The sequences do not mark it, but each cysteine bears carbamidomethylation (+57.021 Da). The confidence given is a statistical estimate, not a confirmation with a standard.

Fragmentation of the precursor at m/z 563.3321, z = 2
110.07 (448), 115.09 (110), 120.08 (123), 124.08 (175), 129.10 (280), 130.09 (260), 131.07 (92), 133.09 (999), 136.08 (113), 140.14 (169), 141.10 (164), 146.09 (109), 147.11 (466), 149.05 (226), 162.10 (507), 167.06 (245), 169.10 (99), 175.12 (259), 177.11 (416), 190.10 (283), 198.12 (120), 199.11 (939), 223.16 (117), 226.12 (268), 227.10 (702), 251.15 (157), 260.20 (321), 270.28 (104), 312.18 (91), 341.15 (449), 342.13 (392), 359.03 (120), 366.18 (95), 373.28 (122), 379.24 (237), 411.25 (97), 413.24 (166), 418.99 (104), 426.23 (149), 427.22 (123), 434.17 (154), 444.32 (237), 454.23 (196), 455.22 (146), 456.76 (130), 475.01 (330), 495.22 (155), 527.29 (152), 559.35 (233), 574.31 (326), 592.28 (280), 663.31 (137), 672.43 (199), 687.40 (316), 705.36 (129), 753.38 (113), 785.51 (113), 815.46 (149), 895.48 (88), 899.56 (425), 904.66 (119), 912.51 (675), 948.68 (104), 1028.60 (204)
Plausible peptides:
1) PENLIDALLK, 0.99
Modified residues: none
Chemical formula: C51H88N12O16
Precursor mass error: +4.9 ppm
Share of listed intensity explained: 36%
Bonds covered: 9 of 9
From protein: Succinyl-CoA:3-ketoacid coenzyme A transferase 1, mitochondrial (OXCT1, P55809)
Species: Homo sapiens
Neutral mass: 1124.650 Da
Peptide ends: one end was not made by the enzyme
Peak identities: 129.10 y1-18, 130.09 y1-17, 147.11 y1, 199.11 a2, 227.10 b2, 260.20 y2, 341.15 b3, 373.28 y3, 413.24 internal LIDA, 426.23 a4, 444.32 y4, 454.23 b4, 559.35 y5, 672.43 y6, 753.38 b7, 785.51 y7, 899.56 y8, 1028.60 y9

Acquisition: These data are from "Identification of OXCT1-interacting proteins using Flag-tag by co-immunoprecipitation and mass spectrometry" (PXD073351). The sample was taken from Homo sapiens. The sample: strain: Huh7; material: cells; extract: Flag immunoprecipitate, in-gel trypsin digest. Digestion of the proteins employed trypsin. Note that the data were acquired on Q Exactive HF-X with HCD fragmentation.